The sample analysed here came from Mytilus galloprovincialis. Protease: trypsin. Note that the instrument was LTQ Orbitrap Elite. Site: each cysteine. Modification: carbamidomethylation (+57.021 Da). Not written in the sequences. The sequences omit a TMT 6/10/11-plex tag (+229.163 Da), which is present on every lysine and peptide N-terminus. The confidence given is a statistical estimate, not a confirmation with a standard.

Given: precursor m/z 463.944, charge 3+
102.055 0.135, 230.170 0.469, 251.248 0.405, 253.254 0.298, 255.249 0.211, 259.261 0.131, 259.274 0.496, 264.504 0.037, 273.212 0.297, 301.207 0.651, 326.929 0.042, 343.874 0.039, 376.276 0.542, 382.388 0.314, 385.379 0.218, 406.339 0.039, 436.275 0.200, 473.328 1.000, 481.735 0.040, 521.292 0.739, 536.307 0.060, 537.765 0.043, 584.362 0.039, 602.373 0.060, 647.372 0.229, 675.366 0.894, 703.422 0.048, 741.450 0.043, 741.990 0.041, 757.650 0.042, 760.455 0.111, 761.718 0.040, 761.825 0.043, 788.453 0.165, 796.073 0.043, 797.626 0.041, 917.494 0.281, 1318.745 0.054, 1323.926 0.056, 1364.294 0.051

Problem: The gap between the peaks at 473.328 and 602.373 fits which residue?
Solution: Observed 129.045, residue mass 129.043, matched to glutamate (E).

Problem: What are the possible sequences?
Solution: AYGPGLEPK
Estimated confidence: 99%
Competing matches: none found

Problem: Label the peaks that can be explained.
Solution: 102.055: imm. E, 230.170: tag ion, 273.212: a(1), 301.207: b(1), 376.276: y(1), 436.275: a(2), 473.328: y(2), 521.292: b(3), 536.307: y(8)-H2O(2+), 584.362: y(3)-H2O, 602.373: y(3), 647.372: a(5), 675.366: b(5), 760.455: a(6), 788.453: b(6), 917.494: b(7)